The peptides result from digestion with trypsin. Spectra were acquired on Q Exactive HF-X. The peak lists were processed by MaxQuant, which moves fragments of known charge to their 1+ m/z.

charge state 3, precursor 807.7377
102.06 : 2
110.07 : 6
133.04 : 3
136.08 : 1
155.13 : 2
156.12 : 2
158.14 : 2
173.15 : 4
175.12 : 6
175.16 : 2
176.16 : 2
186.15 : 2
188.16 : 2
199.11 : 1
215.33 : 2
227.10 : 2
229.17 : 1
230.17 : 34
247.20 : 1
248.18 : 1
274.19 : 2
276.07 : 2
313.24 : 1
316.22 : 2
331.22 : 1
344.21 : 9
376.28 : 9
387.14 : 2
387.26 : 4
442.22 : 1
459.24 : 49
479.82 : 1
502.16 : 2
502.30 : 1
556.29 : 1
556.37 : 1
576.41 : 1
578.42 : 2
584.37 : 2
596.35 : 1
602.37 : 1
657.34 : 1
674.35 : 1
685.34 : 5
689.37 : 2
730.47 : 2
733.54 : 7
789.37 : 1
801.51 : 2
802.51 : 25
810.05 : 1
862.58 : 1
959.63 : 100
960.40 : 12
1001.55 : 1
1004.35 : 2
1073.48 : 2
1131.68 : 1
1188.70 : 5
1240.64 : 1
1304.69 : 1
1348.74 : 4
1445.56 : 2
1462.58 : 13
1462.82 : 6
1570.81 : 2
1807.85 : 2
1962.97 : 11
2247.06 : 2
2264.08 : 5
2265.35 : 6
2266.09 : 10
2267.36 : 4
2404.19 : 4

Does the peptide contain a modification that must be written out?
Yes, list a TMT 6/10/11-plex tag on the N-terminus, carbamidomethylation on C5, carbamidomethylation on C8, a TMT 6/10/11-plex tag on K14 and a TMT 6/10/11-plex tag on K15.

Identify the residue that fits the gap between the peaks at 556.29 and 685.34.
With a residue mass of 129.04, glutamate (E) matches the gap of 129.05.

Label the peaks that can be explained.
ion	m/z
y1 +K[+229.1629]	376.28
y2 +K[+229.1629]	733.54
y3 +E	862.58
y4 +P	959.63
y6 +GD	1131.68
y7 +G	1188.70
y8 +C[+57.0215]	1348.74
y13	1962.97
b1 +[+229.1629]-N	344.21
b2 +D	459.24
b3 +P	556.29
b4 +E	685.34
b6 +C[+57.0215]D	960.40
b7 +L	1073.48
b11	1462.58
b2-NH3	442.22
b11-NH3	1445.56
a1	316.22
a4	657.34
internal PE-CO	199.11
internal PE	227.10
internal C[+57.0215]D	276.07
internal PEC[+57.0215]	387.14
internal DPEC[+57.0215]	502.16
internal PEK[+229.1629]	584.37
imm. E	102.06
imm. C(cam)	133.04
intact tag	230.17

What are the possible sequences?
[+229.1629]-NDPEC[+57.0215]DLC[+57.0215]GGDPEK[+229.1629]K[+229.1629] (0.99)